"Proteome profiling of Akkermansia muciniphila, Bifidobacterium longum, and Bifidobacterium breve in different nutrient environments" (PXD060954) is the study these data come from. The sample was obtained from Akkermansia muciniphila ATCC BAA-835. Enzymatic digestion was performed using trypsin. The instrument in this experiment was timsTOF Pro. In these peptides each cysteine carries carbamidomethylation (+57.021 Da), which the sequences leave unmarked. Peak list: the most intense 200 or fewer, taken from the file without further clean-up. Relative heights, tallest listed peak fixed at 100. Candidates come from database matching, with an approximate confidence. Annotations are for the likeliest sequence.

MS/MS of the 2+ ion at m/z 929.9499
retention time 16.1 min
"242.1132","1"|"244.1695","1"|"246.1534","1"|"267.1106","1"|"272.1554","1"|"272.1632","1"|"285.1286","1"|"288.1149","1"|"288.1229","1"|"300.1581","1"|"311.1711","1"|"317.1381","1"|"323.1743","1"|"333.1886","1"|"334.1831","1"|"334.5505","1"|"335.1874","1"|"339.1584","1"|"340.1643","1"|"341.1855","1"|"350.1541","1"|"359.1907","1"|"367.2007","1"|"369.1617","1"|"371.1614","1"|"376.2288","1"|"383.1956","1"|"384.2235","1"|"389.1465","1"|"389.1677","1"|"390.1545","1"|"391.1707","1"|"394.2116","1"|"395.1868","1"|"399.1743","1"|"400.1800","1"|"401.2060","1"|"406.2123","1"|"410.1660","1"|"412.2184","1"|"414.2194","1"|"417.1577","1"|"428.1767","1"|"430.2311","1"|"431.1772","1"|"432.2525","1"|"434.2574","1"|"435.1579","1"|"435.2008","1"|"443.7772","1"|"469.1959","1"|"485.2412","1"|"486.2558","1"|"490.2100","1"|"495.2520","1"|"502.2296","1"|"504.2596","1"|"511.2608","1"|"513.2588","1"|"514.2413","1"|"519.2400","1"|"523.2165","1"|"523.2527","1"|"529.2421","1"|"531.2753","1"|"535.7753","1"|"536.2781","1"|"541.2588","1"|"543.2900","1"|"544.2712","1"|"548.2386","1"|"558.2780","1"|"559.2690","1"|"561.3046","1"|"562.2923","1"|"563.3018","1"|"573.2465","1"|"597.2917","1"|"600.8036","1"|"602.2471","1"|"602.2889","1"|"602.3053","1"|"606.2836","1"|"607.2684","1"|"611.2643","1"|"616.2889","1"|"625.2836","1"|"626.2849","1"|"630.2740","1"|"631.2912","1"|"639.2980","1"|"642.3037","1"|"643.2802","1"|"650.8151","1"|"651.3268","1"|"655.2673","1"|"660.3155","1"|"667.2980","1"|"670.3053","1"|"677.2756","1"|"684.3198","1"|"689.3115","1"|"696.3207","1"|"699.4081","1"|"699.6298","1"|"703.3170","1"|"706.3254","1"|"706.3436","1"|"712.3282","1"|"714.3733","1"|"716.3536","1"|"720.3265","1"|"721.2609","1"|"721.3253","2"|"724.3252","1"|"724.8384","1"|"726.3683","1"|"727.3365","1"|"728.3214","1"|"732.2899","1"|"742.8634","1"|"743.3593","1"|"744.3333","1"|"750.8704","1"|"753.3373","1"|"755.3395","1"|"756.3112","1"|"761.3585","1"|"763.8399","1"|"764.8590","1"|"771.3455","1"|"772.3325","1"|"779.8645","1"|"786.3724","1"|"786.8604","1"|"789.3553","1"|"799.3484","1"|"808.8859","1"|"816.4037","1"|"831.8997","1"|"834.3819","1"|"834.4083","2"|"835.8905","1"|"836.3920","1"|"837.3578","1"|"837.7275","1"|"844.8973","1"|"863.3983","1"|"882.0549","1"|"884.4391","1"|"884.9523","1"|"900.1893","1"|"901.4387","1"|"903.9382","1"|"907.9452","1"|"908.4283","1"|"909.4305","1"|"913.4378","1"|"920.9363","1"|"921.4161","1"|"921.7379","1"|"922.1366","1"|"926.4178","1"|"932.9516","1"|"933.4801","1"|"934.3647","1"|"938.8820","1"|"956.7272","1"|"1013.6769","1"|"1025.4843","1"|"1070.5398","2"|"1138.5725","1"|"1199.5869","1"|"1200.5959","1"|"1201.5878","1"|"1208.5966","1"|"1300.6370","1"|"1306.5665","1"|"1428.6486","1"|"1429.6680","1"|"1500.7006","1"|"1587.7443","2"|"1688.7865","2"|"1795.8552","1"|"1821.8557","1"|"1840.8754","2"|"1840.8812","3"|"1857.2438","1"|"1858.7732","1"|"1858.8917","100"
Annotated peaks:
| m/z | ion |
|---|---|
| 246.1534 | y2 |
| 333.1886 | y3 |
| 432.2525 | y4 |
| 561.3046 | y5 |
| 721.3253 | y6 |
| 834.4083 | y7 |
| 933.4801 | y8 |
| 1070.5398 | y9 |
| 535.7753 | y9^2+ |
| 1199.5869 | y10 |
| 1300.6370 | y11 |
| 650.8151 | y11^2+ |
| 1429.6680 | y12 |
| 1500.7006 | y13 |
| 1587.7443 | y14 |
| 1688.7865 | y15 |
| 844.8973 | y15^2+ |
| 901.4387 | y16^2+ |
| 272.1632 | b3 |
| 359.1907 | b4 |
| 430.2311 | b5 |
| 559.2690 | b6 |
| 660.3155 | b7 |
| 789.3553 | b8 |
| 926.4178 | b9 |
| 1025.4843 | b10 |
| 1138.5725 | b11 |
| 543.2900 | y5-18 |
| 544.2712 | y5-17 |
| 703.3170 | y6-18 |
| 816.4037 | y7-18 |
| 706.3254 | y12-18^2+ |
| 835.8905 | y15-18^2+ |
| 341.1855 | b4-18 |
| 412.2184 | b5-18 |
| 541.2588 | b6-18 |
| 642.3037 | b7-18 |
| 771.3455 | b8-18 |
| 531.2753 | a6 |
| 920.9363 | precursor-18^2+ |
| 1858.8917 | precursor |
| 836.3920 | y15-18^2+ isotope |
| 1200.5959 | y10 isotope |
Candidate sequences: {"GLTSAETEHVLCEVSAR": "90%"}
Mods: only the fixed ones
Molecular formula: C76H127N23O29S
Calculated mass: 1857.8891 Da
From protein: Non-specific serine/threonine protein kinase (Amuc_1769, B2UMN1)
Residues: 459-475
Taxon: Akkermansia muciniphila
Precursor neutral mass: 1857.885 Da